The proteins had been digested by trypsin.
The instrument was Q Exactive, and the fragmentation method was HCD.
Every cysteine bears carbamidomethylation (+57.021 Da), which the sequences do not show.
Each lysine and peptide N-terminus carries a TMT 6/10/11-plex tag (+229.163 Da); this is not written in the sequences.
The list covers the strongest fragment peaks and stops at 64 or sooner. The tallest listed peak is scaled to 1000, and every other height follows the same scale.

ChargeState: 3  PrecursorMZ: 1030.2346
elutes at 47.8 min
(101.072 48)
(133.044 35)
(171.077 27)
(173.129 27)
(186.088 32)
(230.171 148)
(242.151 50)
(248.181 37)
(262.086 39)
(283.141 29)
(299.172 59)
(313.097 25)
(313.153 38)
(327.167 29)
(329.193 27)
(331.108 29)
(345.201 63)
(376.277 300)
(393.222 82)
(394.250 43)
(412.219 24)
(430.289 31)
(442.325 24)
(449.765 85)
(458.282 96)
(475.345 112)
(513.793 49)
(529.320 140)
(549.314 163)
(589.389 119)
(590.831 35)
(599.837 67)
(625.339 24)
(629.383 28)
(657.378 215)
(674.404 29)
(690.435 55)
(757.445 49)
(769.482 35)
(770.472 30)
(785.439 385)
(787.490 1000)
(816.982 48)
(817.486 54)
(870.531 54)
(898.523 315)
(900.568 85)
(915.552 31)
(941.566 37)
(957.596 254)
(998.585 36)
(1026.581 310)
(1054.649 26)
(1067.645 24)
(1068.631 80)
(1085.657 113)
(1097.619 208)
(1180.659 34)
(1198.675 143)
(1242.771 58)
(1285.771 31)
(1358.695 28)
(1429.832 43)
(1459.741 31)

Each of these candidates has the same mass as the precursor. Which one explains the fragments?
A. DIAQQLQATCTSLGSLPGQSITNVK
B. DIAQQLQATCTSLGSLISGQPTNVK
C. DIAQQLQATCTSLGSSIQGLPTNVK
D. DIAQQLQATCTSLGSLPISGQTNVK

It is C, DIAQQLQATCTSLGSSIQGLPTNVK. Matching the b and y ions to the spectrum gives 17 for A, 20 for B, 22 for C and 17 for D.

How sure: confident
Ion assignments:
376.277 y1
475.345 y2
589.389 y3
690.435 y4
787.490 y5
394.250 y5++
900.568 y6
957.596 y7
1085.657 y8
1285.771 y10
1429.832 y12
345.201 b1
458.282 b2
529.320 b3
657.378 b4
785.439 b5
898.523 b6
1026.581 b7
1097.619 b8
1198.675 b9
1358.695 b10
1459.741 b11
769.482 y5-H2O
1067.645 y8-H2O
1068.631 y8-NH3
1180.659 b9-H2O
430.289 a2
629.383 a4
757.445 a5
870.531 a6
998.585 a7
186.088 internal QG
242.151 internal QL
262.086 internal TC
299.172 internal IQG
313.153 internal PTN
412.219 internal PTNV
101.072 imm(Q)
133.044 imm(C(cam))
230.171 cleaved tag